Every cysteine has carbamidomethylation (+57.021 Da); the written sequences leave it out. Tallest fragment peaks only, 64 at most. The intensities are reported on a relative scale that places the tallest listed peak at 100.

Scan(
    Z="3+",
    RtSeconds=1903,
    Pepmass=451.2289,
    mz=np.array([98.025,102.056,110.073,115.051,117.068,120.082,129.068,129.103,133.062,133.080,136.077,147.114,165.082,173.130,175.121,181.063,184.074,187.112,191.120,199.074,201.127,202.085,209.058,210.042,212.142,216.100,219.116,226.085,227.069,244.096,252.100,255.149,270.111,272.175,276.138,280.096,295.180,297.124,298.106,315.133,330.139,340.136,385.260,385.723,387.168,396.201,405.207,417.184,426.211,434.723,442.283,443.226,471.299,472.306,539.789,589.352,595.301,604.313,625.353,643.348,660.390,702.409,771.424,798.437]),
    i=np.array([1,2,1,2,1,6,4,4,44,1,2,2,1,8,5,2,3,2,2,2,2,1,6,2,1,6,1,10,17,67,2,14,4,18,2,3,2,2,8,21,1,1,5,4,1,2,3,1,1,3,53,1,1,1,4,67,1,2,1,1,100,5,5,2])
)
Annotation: {"175.121": "y1 +R", "272.175": "y2 +P", "539.789": "y8^2", "604.313": "y9^2 +E", "255.149": "y2-NH3", "595.301": "y9-H2O^2", "117.068": "a2", "102.056": "imm E", "120.082": "imm F", "136.077": "imm Y"}
Candidate: GSEWRPFGYPR [toss-up, 40%]

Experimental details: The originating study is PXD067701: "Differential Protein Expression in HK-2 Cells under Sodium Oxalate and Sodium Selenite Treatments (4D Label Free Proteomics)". Sampled organism(s): Homo sapiens. Sample details: strain: HK-2; material: cells. The digestion used trypsin. MS instrument: Q Exactive | fragmentation: HCD.